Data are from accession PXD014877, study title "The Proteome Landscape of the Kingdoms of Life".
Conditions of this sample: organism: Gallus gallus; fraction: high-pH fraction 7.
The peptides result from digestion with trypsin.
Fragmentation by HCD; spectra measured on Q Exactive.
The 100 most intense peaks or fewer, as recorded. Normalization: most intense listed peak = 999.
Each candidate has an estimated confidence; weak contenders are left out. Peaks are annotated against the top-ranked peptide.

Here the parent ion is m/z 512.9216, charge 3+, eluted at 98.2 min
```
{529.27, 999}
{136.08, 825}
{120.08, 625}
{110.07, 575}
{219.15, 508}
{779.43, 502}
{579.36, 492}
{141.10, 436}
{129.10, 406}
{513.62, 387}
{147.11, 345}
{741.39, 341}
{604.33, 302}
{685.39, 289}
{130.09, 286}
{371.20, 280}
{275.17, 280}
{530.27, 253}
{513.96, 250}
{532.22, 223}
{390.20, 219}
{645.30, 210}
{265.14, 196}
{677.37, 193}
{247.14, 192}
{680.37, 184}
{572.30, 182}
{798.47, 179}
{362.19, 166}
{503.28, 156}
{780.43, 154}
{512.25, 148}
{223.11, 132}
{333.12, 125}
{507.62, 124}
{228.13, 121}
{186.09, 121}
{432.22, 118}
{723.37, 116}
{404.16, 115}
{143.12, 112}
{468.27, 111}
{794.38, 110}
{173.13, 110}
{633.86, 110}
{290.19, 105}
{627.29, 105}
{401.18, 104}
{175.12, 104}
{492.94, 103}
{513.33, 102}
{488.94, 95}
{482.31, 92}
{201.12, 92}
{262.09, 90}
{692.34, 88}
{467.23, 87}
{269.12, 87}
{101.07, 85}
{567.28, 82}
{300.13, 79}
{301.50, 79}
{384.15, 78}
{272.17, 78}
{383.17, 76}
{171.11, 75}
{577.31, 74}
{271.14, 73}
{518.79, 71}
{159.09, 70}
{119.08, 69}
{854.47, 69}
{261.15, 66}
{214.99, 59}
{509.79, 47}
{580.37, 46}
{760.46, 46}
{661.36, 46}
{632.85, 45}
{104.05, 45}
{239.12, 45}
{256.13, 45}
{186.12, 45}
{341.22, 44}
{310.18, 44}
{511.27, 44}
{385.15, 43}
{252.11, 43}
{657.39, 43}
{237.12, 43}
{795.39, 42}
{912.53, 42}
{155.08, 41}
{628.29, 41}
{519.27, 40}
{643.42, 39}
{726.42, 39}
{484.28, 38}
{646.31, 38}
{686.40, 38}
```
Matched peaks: 147.11 y1+ +K, 261.15 y2+ +N, 432.22 y4+ +GN, 529.27 y5+ +P, 265.14 y5++, 692.34 y6+ +Y, 262.09 b2+ +TC[+57.0215], 333.12 b3+ +A, 404.16 b4+ +A, 532.22 b5+ +Q, 645.30 b6+ +L, 129.10 y1-H2O+, 130.09 y1-NH3+, 627.29 b6-H2O+, 269.12 int(PGN), 271.14 int(AAQ), 383.17 int(PGNN), 101.07 imm. Q, 136.08 imm. Y, 530.27 y5+ M+1, 646.31 b6+ M+1
Peptide: TC[+57.0215]AAQLLSYPGNNK
Match probability: 99%
Modified residues: carbamidomethylation on C2 | Calculated monoisotopic mass: 1535.7402 Da | Precursor mass error: +1.8 ppm | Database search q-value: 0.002 | Protein: Nuclear cap-binding protein subunit 1 (NCBP1, Q5ZJZ6) | Position in protein: 333-346